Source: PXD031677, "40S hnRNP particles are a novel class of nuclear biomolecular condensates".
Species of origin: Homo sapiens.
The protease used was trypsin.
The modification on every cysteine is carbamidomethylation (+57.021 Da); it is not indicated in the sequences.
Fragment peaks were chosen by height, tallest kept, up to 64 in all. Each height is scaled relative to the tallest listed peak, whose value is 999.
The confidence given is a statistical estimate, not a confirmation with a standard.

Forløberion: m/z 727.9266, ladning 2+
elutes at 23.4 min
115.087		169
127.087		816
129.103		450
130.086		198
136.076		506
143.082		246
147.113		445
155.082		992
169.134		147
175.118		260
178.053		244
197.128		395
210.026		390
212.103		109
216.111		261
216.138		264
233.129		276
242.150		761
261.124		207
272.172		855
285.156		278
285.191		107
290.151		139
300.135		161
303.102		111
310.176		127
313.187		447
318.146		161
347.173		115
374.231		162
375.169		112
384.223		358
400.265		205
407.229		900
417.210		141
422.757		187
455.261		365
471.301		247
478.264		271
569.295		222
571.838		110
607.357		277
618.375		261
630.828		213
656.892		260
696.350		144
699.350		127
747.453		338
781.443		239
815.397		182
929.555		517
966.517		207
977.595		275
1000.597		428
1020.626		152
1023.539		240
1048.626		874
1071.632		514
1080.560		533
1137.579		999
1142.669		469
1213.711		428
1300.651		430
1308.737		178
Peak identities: a2 at 115.087; y1-H2O at 129.103; y1-NH3 at 130.086; Imm-Y at 136.076; b2 at 143.082; y1 at 147.113; int. PY-CO at 233.129; b3 at 242.150; int. PY at 261.124; int. AAAA at 285.156; a4 at 285.191; y2 at 310.176; b4 at 313.187; b5 at 384.223; y3 at 407.229; b6 at 455.261; y4 at 478.264; y11^2 at 571.838; y12^2 at 607.357; y13^2 at 656.892; y8 at 929.555; b11 at 977.595; y9 at 1000.597; a12 at 1020.626; b12 at 1048.626; y10 at 1071.632; y11 at 1142.669; y12 at 1213.711; b14 at 1308.737
Peptide call: AAVAAAAPR[Dimethyl]AVAPYK
Match probability: 0.85
Other contenders: none
Mods: dimethylation on R9
Molecular formula: C67H111N19O17
Monoisotopic mass: 1453.8405 Da
Precursor error: -1.3 ppm
Explained intensity: 50%
Taxon: Homo sapiens
Observed mass: 1453.839 Da